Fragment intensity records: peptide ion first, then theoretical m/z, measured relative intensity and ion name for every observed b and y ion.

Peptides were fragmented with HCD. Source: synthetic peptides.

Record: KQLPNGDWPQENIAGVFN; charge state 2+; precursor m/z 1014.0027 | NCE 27
133.06   12.0 y1
257.16   5.0 b2
280.13   100.0 y2
370.24   48.0 b3
379.20   7.0 y3
436.22   17.0 y4
507.26   29.0 y5
581.34   8.0 b5
620.34   6.0 y6
638.36   4.0 b6
647.31   7.0 b11^2+
704.34   40.0 b12^2+
753.39   18.0 b7
760.88   43.0 b13^2+
796.40   24.0 b14^2+
824.91   51.0 b15^2+
874.44   81.0 b16^2+
939.47   86.0 b8
947.98   21.0 b17^2+
991.48   5.0 y9
1088.54   35.0 y10
1164.58   11.0 b10
1274.62   7.0 y11
1293.62   12.0 b11
1520.75   10.0 b13
1591.79   8.0 b14

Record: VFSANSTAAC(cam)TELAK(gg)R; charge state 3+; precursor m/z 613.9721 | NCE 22
175.12   4.0 y1
247.14   23.0 b2
301.19   1.0 y4^2+
334.18   4.0 b3
416.24   2.0 y6^2+
417.26   4.0 y2
488.29   8.0 y3
496.25   3.0 y7^2+
519.26   1.0 b5
531.77   4.0 y8^2+
567.29   2.0 y9^2+
601.38   8.0 y4
617.81   4.0 y10^2+
661.33   10.0 y11^2+
718.35   14.0 y12^2+
730.42   5.0 y5
753.87   10.0 y13^2+
778.37   1.0 b8
797.39   100.0 y14^2+
831.47   7.0 y6
849.41   1.0 b9
870.92   14.0 y15^2+
991.50   4.0 y7
1062.54   4.0 y8
1133.57   2.0 y9
1239.53   2.0 b12

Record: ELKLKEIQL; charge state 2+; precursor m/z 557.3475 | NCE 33
132.10   53.4 y1
243.13   100.0 b2
260.16   42.0 y2
371.23   22.7 b3
373.24   12.5 y3
427.77   31.8 b7^2+
436.28   35.2 y7^2+
484.31   39.8 b4
491.80   34.1 b8^2+
492.83   12.5 y8^2+
612.41   35.2 b5
630.38   31.8 y5
741.45   29.5 b6
743.47   55.7 y6
854.53   42.0 b7
871.56   59.1 y7
982.59   20.5 b8

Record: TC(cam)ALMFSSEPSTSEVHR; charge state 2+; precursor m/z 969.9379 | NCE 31
175.12   13.0 y1
262.09   17.0 b2
312.18   5.0 y2
333.12   66.0 b3
446.21   36.0 b4
577.25   12.0 b5
627.32   5.0 y5
724.32   5.0 b6
912.45   100.0 y8
1041.50   18.0 y9
1128.53   33.0 y10
1215.56   64.0 y11
1362.63   58.0 y12
1493.67   26.0 y13

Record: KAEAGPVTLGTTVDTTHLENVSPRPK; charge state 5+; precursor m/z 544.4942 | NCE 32
147.11   7.0 y1
200.14   3.0 b2
229.12   4.0 b5^2+
244.17   10.0 y2
249.16   5.0 y4^2+
277.65   23.0 b6^2+
292.68   8.0 y5^2+
329.18   8.0 b3
377.71   27.0 b8^2+
399.24   2.0 y7^2+
400.22   7.0 b4
400.27   2.0 y3
434.25   2.0 b9^2+
457.24   100.0 b5
460.25   3.0 y12^3+
462.76   2.0 b10^2+
463.76   2.0 y8^2+
497.32   64.0 y4
498.60   4.0 y13^3+
513.28   2.0 b11^2+
520.30   3.0 y9^2+
531.62   8.0 y14^3+
554.29   11.0 b6
565.30   7.0 y15^3+
584.35   56.0 y5
588.83   19.0 y10^2+
598.98   2.0 y16^3+
617.99   2.0 y17^3+
639.35   13.0 y11^2+
653.36   64.0 b7
655.68   1.0 y18^3+
679.35   2.0 b20^3+
683.42   7.0 y6
689.37   1.0 y19^3+
689.88   29.0 y12^2+
747.39   99.0 y13^2+
754.41   57.0 b8
796.92   54.0 y14^2+
797.43   55.0 y23^3+
847.45   37.0 y15^2+
867.49   3.0 b9
897.97   5.0 y16^2+
924.51   2.0 b10
926.51   48.0 y8
1039.59   15.0 y9
1176.65   5.0 y10
1277.70   3.0 y11

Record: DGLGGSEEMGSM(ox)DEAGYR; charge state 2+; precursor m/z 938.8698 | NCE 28
175.12   28.0 y1
286.14   19.0 b3
338.18   15.0 y2
343.16   8.0 b4
395.20   55.0 y3
400.18   8.0 b5
466.24   46.0 y4
487.21   14.0 b6
595.28   33.0 y5
616.26   8.0 b7
631.24   4.0 y11^2+
710.31   45.0 y6
739.28   6.0 y13^2+
745.30   36.0 b8
767.79   13.0 y14^2+
796.30   46.0 y15^2+
852.85   28.0 y16^2+
857.35   17.0 y7
876.34   15.0 b9
881.36   5.0 y17^2+
944.38   25.0 y8
1001.40   99.0 y9
1132.44   100.0 y10
1261.48   62.0 y11
1390.52   31.0 y12
1477.56   19.0 y13
1534.58   16.0 y14
1591.60   8.0 y15

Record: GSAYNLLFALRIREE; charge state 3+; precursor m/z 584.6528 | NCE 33
145.06   8.0 b2
216.10   3.0 b3
443.76   4.0 y7^2+
517.29   18.0 y8^2+
546.29   1.0 y4
573.84   39.0 y9^2+
630.38   38.0 y10^2+
687.40   100.0 y11^2+
768.93   81.0 y12^2+
804.45   42.0 y13^2+

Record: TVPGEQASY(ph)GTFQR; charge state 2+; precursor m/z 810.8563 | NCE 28
175.12   1.0 y1
201.12   1.0 b2
608.32   2.0 y5
710.80   100.0 y12^2+
851.34   2.0 y6
938.38   6.0 y7
1009.41   6.0 y8
1323.54   2.0 y11
1420.59   4.0 y12

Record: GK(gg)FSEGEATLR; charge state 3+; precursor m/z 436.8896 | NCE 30
175.12   24.0 y1
195.13   4.0 y3^2+
230.65   2.0 y4^2+
288.20   25.0 y2
300.17   12.0 b2
360.67   2.0 b6^2+
389.25   56.0 y3
447.24   10.0 b3
460.29   100.0 y4
534.27   5.0 b4
589.33   18.0 y5
646.35   47.0 y6
663.31   5.0 b5
720.33   9.0 b6
775.39   9.0 y7
849.37   6.0 b7
862.43   6.0 y8

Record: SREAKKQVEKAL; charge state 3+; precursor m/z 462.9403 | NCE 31
132.10   80.0 y1
203.14   37.1 y2
244.14   5.7 b2
331.23   20.0 y3
350.71   45.7 b6^2+
373.18   14.3 b3
408.25   17.1 y7^2+
414.74   42.8 b7^2+
444.22   20.0 b4
460.28   11.4 y4
464.27   25.7 b8^2+
528.79   42.8 b9^2+
559.34   17.1 y5
572.32   100.0 b5
592.84   80.0 b10^2+
628.36   74.3 b11^2+
687.40   17.1 y6
700.41   31.4 b6
828.47   8.6 b7
927.54   14.3 b8
1056.58   11.4 b9